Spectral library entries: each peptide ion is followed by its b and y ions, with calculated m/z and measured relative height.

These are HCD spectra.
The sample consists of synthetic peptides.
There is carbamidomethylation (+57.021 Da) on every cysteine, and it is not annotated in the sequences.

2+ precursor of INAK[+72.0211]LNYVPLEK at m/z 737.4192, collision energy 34
147.113   1034 y1
228.134   2871 b2
276.155   1142 y2
299.171   1185 b3
389.239   371 y3
445.243   140 b7++
486.292   9999 y4
499.287   784 b4
585.361   1008 y5
612.372   179 b5
748.424   676 y6
862.467   1512 y7
889.478   140 b7
975.551   2373 y8
1175.667   643 y9
1246.704   674 y10

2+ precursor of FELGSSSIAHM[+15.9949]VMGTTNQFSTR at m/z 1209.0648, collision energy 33
175.119   3752 y1
276.167   1007 y2
277.118   3630 b2
363.199   1500 y3
390.202   820 b3
510.267   1532 y4
638.326   1420 y5
752.369   2025 y6
853.416   1985 y7
855.409   926 y15++
892.441   780 b9
942.441   953 y17++
954.464   2888 y8
1011.485   7836 y9
1029.500   3112 b10
1142.526   9999 y10
1241.594   6718 y11
1388.630   2435 y12
1525.689   2314 y13
1596.726   1880 y14

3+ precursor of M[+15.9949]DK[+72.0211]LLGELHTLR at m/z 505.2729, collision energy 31
175.119   4321 y1
263.070   892 b2
263.658   5297 y4++
288.203   1833 y2
320.200   2505 y5++
384.722   1538 y6++
389.251   4626 y3
413.233   9350 y7++
463.186   5205 b3
469.775   4819 y8++
526.310   9999 y4
526.317   9999 y9++
576.270   1348 b4
626.375   604 y10++
639.394   2263 y5
670.350   287 b11++
683.888   350 y11++
825.458   7382 y7
875.418   162 b7
938.542   2866 y8
988.502   218 b8
1051.626   727 y9

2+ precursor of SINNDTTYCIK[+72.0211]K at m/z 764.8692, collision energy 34
147.113   7934 y1
201.123   6347 b2
315.166   2276 b3
347.229   9999 y2
460.313   5659 y3

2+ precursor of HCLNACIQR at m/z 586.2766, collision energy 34
175.119   1933 y1
298.097   4484 b2
303.178   490 y2
411.181   460 b3
416.262   256 y3
517.747   180 y8++
525.224   357 b4
576.292   761 y4
596.261   365 b5
647.329   1123 y5
756.292   402 b6
761.372   3647 y6
869.376   167 b7
874.456   7162 y7
1034.487   9999 y8

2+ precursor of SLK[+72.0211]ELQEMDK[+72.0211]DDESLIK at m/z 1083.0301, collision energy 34
147.113   2196 y1
201.123   1551 b2
260.197   2114 y2
373.281   799 y3
401.239   9999 b3
460.313   2676 y4
530.282   4030 b4
589.356   2435 y5
643.366   839 b5
704.383   1846 y6
819.409   1776 y7
900.467   504 b7
1019.526   2483 y8
1134.552   2280 y9
1265.593   2021 y10
1394.635   2140 y11
1522.694   665 y12
1635.778   1295 y13
1764.821   616 y14

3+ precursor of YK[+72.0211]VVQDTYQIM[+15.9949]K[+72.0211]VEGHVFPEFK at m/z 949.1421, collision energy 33
147.113   7367 y1
294.181   5571 y2
364.187   9999 b2
463.255   3657 b3
520.277   3862 y4
667.345   3015 y5
766.413   3361 y6
805.409   2278 b6
829.411   5371 b12++
906.457   7363 b7
960.494   4746 y8
1276.623   2539 b20++

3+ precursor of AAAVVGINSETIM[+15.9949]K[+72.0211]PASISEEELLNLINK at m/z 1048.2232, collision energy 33
143.081   1847 b2
147.113   3191 y1
214.119   7646 b3
261.156   9477 y2
313.187   8603 b4
374.240   3889 y3
412.255   2737 b5
469.277   2900 b6
487.324   2907 y4
582.361   2174 b7
601.367   6591 y5
696.404   842 b8
714.451   4702 y6
783.436   734 b9
827.535   2585 y7
835.454   1301 y15++
912.479   1328 b10
935.512   930 y16++
956.578   2352 y8
1013.526   1987 b11
1029.525   1573 b20++
1085.620   3454 y9
1126.610   1013 b12
1214.663   2646 y10
1301.695   9999 y11
1414.779   1726 y12
1441.757   846 b27++
1501.811   3300 y13
1572.848   1113 y14
1669.901   9394 y15

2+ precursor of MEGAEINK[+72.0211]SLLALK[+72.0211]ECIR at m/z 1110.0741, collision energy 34
175.119   9999 y1
261.090   4016 b2
288.203   991 y2
318.112   7001 b3
389.149   2990 b4
518.192   2451 b5

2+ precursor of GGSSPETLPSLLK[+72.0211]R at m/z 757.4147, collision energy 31
115.050   373 b2
175.119   3032 y1
202.082   346 b3
289.114   453 b4
375.235   1714 y2
386.167   447 b5
449.790   221 y7++
488.319   327 y3
500.313   79 y8++
515.210   167 b6
601.403   215 y4
613.361   524 y10++
616.257   114 b7
656.877   68 y11++
670.359   193 b13++
688.435   123 y5
729.341   294 b8
785.488   9999 y6
898.572   1634 y7
999.620   1880 y8
1128.662   473 y9
1139.594   193 b12
1225.715   2607 y10